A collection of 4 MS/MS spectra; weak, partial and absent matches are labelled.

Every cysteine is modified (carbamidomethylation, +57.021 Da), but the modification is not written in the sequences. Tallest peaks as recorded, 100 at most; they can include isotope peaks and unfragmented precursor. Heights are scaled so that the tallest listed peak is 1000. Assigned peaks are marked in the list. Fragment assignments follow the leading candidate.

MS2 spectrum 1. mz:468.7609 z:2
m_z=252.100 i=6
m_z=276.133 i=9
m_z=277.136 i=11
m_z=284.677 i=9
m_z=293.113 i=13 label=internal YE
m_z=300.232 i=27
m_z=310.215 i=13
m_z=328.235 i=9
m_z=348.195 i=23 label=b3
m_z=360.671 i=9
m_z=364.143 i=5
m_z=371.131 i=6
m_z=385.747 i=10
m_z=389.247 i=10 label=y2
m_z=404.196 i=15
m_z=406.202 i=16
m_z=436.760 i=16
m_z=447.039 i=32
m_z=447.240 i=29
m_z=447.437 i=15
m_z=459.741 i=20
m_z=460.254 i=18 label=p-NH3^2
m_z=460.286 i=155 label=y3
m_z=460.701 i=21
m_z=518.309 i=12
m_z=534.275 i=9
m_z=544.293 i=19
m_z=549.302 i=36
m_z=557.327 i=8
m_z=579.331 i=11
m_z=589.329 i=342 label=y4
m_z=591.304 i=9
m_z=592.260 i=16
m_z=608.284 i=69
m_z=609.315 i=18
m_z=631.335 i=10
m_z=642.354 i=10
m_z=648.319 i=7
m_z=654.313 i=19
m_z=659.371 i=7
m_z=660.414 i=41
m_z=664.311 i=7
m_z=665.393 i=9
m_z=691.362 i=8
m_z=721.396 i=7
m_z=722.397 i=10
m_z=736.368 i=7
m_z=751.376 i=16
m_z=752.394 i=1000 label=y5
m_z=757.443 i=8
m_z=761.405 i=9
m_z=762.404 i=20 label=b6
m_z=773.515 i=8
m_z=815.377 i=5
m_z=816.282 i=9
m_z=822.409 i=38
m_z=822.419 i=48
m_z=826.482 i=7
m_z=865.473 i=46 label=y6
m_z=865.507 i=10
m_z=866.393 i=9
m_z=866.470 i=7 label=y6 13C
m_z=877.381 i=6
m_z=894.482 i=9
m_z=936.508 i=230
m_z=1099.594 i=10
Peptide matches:
- ALYEAK[hydroxyisobutyryl]R, probability 90%
PTMs: hydroxyisobutyrylation on K6
Mass error: -0.4 ppm
Protein's organism: Mus musculus
Observed mass: 935.507 Da

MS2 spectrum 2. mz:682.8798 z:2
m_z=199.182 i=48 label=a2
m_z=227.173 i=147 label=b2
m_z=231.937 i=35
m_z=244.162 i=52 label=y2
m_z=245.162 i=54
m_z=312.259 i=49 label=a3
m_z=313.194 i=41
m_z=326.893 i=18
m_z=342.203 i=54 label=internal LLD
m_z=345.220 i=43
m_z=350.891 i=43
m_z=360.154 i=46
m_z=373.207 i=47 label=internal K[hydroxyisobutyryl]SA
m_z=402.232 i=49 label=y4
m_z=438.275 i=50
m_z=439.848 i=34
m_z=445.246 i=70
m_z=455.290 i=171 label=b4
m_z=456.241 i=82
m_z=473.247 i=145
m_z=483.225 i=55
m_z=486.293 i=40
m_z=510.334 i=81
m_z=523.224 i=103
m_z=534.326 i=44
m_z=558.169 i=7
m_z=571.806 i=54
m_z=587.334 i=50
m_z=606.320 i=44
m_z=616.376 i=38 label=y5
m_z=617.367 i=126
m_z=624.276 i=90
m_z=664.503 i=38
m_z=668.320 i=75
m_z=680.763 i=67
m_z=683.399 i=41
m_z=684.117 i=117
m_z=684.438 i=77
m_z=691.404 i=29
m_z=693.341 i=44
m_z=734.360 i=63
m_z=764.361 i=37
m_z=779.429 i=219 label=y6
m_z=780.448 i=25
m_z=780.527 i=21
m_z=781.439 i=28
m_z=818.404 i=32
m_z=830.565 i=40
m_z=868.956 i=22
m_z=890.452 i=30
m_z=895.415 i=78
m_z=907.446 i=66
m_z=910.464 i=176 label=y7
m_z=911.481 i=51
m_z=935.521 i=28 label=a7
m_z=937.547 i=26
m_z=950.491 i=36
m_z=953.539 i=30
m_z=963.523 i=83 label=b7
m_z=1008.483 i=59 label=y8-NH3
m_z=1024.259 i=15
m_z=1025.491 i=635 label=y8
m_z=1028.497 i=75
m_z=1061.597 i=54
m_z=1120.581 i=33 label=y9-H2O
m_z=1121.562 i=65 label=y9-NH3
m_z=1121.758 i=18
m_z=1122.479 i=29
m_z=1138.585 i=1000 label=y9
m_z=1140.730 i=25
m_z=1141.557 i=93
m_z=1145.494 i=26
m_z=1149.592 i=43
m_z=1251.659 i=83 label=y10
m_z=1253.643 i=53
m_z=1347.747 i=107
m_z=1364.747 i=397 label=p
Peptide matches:
- LLLDMYK[hydroxyisobutyryl]SAPK, probability 90%
PTMs: hydroxyisobutyrylation on K7
Mass error: +2.1 ppm
Protein's organism: Mus musculus
Observed mass: 1363.745 Da

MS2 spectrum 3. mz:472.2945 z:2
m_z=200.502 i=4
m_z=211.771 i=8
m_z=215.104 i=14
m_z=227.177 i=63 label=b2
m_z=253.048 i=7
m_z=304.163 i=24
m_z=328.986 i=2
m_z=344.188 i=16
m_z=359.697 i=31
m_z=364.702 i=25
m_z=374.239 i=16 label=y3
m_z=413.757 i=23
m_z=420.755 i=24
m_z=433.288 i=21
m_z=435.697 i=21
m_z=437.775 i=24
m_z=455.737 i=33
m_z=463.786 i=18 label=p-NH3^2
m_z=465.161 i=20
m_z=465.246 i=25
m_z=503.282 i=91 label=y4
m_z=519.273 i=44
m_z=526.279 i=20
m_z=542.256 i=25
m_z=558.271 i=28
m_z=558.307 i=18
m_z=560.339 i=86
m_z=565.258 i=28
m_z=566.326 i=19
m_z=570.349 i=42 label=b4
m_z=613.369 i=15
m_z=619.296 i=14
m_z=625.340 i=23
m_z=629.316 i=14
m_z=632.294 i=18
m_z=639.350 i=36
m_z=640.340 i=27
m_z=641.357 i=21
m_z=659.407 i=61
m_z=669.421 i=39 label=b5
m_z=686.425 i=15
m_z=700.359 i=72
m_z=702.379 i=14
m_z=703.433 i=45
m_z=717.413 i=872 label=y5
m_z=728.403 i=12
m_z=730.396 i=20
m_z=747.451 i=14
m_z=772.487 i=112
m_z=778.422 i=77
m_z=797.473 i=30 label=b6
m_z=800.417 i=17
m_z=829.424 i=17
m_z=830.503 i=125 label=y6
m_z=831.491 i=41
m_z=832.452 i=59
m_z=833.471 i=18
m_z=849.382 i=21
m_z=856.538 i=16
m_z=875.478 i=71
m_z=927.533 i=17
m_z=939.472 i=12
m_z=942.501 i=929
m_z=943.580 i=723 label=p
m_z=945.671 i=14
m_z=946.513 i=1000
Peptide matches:
- IIK[hydroxyisobutyryl]EVQK, probability 45%
- LIK[hydroxyisobutyryl]EVQK, probability 45%
The sequence fits with Ile and with Leu.
Observed mass: 942.574 Da

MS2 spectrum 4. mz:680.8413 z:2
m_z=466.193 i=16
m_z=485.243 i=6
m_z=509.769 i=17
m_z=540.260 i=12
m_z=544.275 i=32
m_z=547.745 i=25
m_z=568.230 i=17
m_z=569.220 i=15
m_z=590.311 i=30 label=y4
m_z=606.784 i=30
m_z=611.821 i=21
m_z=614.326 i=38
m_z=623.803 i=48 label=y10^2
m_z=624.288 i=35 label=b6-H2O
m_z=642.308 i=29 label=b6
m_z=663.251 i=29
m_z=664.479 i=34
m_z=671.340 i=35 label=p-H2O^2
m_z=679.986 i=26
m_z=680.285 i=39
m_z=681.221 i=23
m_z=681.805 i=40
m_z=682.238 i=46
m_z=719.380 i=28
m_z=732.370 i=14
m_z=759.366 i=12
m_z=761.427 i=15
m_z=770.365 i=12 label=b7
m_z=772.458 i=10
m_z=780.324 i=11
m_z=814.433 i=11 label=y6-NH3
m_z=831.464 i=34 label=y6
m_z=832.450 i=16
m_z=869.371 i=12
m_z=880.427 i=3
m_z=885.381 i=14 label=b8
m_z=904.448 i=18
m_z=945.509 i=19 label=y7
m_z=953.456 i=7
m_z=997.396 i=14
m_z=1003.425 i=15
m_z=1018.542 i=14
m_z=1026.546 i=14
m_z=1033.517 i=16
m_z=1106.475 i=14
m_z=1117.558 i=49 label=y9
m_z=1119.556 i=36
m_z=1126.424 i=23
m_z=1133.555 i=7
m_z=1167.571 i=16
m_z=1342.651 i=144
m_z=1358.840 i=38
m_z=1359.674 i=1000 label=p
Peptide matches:
- LEGDNIQDK[hydroxyisobutyryl]NK with an M+1 precursor, probability 50%
- LEGDNIQDKNK[hydroxyisobutyryl] with an M+1 precursor, probability 20%
Positional isomers that this scan does not fully resolve.
Observed mass: 1359.668 Da (M+1 peak)

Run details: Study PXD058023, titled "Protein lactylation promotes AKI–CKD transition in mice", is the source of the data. This one is from Mus musculus. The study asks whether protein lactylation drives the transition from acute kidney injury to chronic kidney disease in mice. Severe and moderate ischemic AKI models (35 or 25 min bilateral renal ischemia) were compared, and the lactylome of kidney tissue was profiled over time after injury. The proteins underwent trypsin digestion. Instrument of acquisition: timsTOF Pro. Fragment peaks have been charge-reduced to 1+ wherever their charge could be determined.